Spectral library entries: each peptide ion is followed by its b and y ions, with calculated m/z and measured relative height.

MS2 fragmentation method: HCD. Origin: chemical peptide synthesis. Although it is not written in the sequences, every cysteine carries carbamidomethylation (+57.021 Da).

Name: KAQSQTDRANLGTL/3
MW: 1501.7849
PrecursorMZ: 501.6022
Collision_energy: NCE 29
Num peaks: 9
132.102 79 y1
200.139 9 b2
233.150 60 y2
458.236 14 b8^2+
543.289 6 b5
550.776 73 b10^2+
607.318 49 b11^2+
635.829 100 b12^2+
686.352 78 b13^2+

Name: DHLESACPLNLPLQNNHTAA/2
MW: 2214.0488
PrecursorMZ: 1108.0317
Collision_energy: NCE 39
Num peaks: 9
253.093 100 b2
366.177 44 b3
399.199 4 y4
495.220 27 b4
582.252 9 b5
627.284 3 y6
653.289 8 b6
813.320 10 b7
965.480 8 y9

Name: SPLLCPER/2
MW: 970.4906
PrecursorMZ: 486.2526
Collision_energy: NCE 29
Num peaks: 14
175.119 11 y1
185.092 37 b2
281.126 2 y4^2+
298.176 35 b3
337.668 1 y5^2+
394.210 2 y6^2+
401.214 34 y3
411.260 9 b4
442.737 45 y7^2+
561.245 92 y4
571.291 2 b5
674.329 100 y5
787.413 67 y6
884.466 4 y7

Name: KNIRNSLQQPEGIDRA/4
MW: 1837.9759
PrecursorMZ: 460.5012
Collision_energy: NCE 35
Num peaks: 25
181.095 6 y3^2+
237.637 2 y4^2+
243.145 1 b2
246.156 19 y2
266.148 1 y5^2+
313.690 1 b5^2+
318.854 2 b8^3+
357.206 11 b6^2+
361.183 32 y3
379.196 26 y7^2+
413.748 47 b7^2+
443.225 2 y8^2+
474.267 11 y4
477.778 55 b8^2+
507.254 1 y9^2+
512.330 1 b4
531.289 100 y5
541.807 36 b9^2+
590.333 2 b10^2+
626.373 1 b5
660.331 20 y6
713.405 3 b6
757.384 22 y7
826.489 10 b7
954.548 6 b8

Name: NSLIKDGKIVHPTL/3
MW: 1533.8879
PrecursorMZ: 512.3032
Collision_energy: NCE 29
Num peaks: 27
132.102 8 y1
202.082 37 b2
233.150 18 y2
315.166 31 b3
330.202 100 y3
340.211 4 y6^2+
404.258 2 y7^2+
428.250 10 b4
432.769 58 y8^2+
467.261 14 y4
485.290 3 b9^2+
490.282 5 y9^2+
554.330 33 y10^2+
556.345 1 b5
566.330 13 y5
603.354 52 b11^2+
610.872 46 y11^2+
651.880 3 b12^2+
667.414 53 y12^2+
671.372 36 b6
679.414 23 y6
710.930 40 y13^2+
728.394 1 b7
856.489 3 b8
864.530 5 y8
979.557 10 y9
1107.652 4 y10

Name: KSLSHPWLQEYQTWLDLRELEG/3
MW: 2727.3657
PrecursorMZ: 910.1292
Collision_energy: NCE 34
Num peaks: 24
205.082 3 y2
416.250 2 b4
418.724 9 b7^2+
475.266 8 b8^2+
539.296 17 b9^2+
553.309 48 b5
603.310 16 y5
603.817 24 b10^2+
650.362 5 b6
680.349 5 y11^2+
685.349 13 b11^2+
716.394 100 y6
749.378 11 b12^2+
799.902 4 b13^2+
831.421 54 y7
836.441 12 b7
944.505 50 y8
949.525 19 b8
1077.584 12 b9
1130.584 39 y9
1206.627 17 b10
1231.632 32 y10
1359.690 8 y11
1369.690 6 b11

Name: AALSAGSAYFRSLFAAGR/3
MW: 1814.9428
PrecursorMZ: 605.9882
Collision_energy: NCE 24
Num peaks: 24
143.081 9 b2
175.119 1 y1
256.166 13 b3
343.198 8 b4
374.215 1 y4
414.235 5 b5
439.254 1 y8^2+
471.256 1 b6
512.788 2 y9^2+
521.283 6 y5
548.283 1 b11^2+
558.288 1 b7
591.799 1 b12^2+
594.320 9 y10^2+
629.838 7 y11^2+
648.341 1 b13^2+
673.354 10 y12^2+
701.865 67 y13^2+
721.399 1 y7
721.875 1 b14^2+
737.383 47 y14^2+
780.900 100 y15^2+
837.442 25 y16^2+
872.960 1 y17^2+

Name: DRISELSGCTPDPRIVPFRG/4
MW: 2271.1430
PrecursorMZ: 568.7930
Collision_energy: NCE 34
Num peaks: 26
232.140 1 y2
238.634 1 y4^2+
272.135 1 b2
301.151 1 b5^2+
357.693 1 b6^2+
379.209 1 y3
385.219 2 b3
385.221 2 y10^3+
401.209 2 b7^2+
422.761 1 y7^2+
429.719 1 b8^2+
471.288 100 y8^2+
476.262 2 y4
528.801 1 y9^2+
575.330 1 y5
577.327 6 y10^2+
601.294 18 b5
627.851 5 y11^2+
707.867 3 y12^2+
714.378 8 b6
736.377 7 y13^2+
779.893 6 y14^2+
801.410 2 b7
858.432 3 b8
941.568 1 y8
1018.462 1 b9

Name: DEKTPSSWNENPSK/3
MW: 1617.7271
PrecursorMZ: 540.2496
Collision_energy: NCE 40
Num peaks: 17
147.113 26 y1
187.090 14 b3^2+
234.145 25 y2
245.077 11 b2
286.140 5 b5^2+
331.198 100 y3
373.172 16 b3
445.241 26 y4
474.219 35 b4
571.272 3 b5
574.283 17 y5
658.304 5 b6
688.326 39 y6
745.336 6 b7
874.405 6 y7
961.437 3 y8
1145.522 1 y10

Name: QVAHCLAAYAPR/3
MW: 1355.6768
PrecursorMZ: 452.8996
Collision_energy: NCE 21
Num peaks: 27
136.589 1 y2^2+
172.108 1 y3^2+
175.119 3 y1
228.134 3 b2
253.640 18 y4^2+
272.172 20 y2
289.158 9 y5^2+
298.634 7 b5^2+
324.677 1 y6^2+
343.209 42 y3
355.176 12 b6^2+
390.695 14 b7^2+
426.213 4 b8^2+
436.230 2 b4
461.234 4 y8^2+
506.272 86 y4
529.764 4 y9^2+
565.282 32 y10^2+
577.309 100 y5
596.261 6 b5
614.816 7 y11^2+
648.346 57 y6
709.345 6 b6
761.430 8 y7
780.382 7 b7
851.419 7 b8
921.461 5 y8

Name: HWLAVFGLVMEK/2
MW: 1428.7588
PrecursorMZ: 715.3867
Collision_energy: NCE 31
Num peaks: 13
147.113 38 y1
324.146 98 b2
407.196 15 y3
506.264 15 y4
676.370 12 y6
823.438 45 y7
922.507 31 y8
924.509 42 b8
993.544 56 y9
1023.577 19 b9
1106.628 100 y10
1154.618 13 b10
1292.707 39 y11

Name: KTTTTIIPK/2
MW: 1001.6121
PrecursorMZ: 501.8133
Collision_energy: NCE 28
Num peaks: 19
147.113 8 y1
230.150 5 b2
244.166 100 y2
323.692 1 b6^2+
331.198 1 b3
357.250 8 y3
380.234 1 b7^2+
387.242 1 y7^2+
428.761 1 b8^2+
432.245 1 b4
470.334 2 y4
533.293 2 b5
571.381 3 y5
646.377 14 b6
672.429 5 y6
759.461 30 b7
773.477 20 y7
856.514 4 b8
874.524 26 y8